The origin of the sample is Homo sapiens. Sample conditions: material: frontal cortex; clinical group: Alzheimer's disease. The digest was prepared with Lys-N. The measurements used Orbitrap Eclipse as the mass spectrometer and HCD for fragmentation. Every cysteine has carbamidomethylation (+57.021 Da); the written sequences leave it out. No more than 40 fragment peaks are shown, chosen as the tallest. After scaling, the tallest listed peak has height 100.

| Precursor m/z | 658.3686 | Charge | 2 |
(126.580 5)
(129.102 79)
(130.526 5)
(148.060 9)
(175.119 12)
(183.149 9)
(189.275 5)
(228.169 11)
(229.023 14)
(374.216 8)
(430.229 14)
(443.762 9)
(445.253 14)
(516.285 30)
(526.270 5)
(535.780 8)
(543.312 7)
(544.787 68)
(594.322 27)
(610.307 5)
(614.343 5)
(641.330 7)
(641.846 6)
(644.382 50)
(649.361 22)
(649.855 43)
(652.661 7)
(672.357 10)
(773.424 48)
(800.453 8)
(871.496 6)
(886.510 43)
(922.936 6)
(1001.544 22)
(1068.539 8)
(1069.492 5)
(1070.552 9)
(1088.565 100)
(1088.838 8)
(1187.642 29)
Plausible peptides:
1. KVSDLEKAAAQR - 99%
Modifications: none
Chemical formula: C55H98N18O19
Error: -2.2 ppm
Explained intensity: 76%
Bond coverage: 10 of 11
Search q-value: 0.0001
Protein: Spectrin alpha chain, non-erythrocytic 1 (SPTAN1, Q13813)
Order taken from the database: A10-Q11
Interpreted peaks: 175.119 y1; 228.169 b2; 374.216 y3; 430.229 b4; 443.762 y8 2+; 445.253 y4; 516.285 y5; 535.780 y10-H2O 2+; 543.312 b5; 544.787 y10 2+; 594.322 y11 2+; 644.382 y6; 649.361 precursor-H2O 2+; 649.855 precursor-NH3 2+; 672.357 b6; 773.424 y7; 800.453 b7; 871.496 b8; 886.510 y8; 1001.544 y9; 1070.552 y10-H2O; 1088.565 y10; 1187.642 y11